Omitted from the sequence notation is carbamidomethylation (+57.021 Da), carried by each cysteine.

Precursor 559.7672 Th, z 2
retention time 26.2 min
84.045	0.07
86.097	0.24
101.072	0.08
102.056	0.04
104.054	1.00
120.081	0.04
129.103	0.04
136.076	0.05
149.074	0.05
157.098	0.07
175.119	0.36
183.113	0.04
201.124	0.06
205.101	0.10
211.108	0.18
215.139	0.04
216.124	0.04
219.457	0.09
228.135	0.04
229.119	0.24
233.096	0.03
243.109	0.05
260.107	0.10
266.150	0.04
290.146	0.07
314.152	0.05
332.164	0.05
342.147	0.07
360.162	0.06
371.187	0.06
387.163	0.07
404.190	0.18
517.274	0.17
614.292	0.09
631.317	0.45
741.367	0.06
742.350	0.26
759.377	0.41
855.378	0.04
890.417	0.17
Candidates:
* (+27.99)-VTMQNLNDR (confidence 80%)
* VT(+27.99)MQNLNDR (confidence 5%)
Positional isomers that this scan does not fully resolve.
Precursor neutral mass: 1117.520 Da
Matched peaks under the best match:
175.119 → y(1)
290.146 → y(2)
404.190 → y(3)
517.274 → y(4)
631.317 → y(5)
759.377 → y(6)
890.417 → y(7)
229.119 → b(2)
360.162 → b(3)
387.163 → y(3)-17
614.292 → y(5)-17
741.367 → y(6)-18
742.350 → y(6)-17
371.187 → y(6)-18^2+
211.108 → b(2)-18
342.147 → b(3)-18
201.124 → a(2)
332.164 → a(3)
205.101 → internal-TM-28
228.135 → internal-NL
233.096 → internal-TM
243.109 → internal-QN
260.107 → internal-MQ
84.045 → immonium Q-17
86.097 → immonium L/I
101.072 → immonium Q
104.054 → immonium M

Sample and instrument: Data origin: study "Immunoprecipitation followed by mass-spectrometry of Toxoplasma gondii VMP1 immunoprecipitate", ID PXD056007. The sample material stems from Toxoplasma gondii RH. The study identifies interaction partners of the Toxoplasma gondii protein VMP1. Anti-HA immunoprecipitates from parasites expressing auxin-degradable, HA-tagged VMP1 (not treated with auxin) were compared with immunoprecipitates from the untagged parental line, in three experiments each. The sample: strain: RH TIR1; material: tachyzoites grown in human foreskin fibroblasts; genotype: parental (RHTIR1); treatment: no auxin (IAA); time: 48 h post-infection; extract: anti-HA immunoprecipitate. Protein cleavage by trypsin. Note that the data were acquired on Q Exactive HF with HCD fragmentation.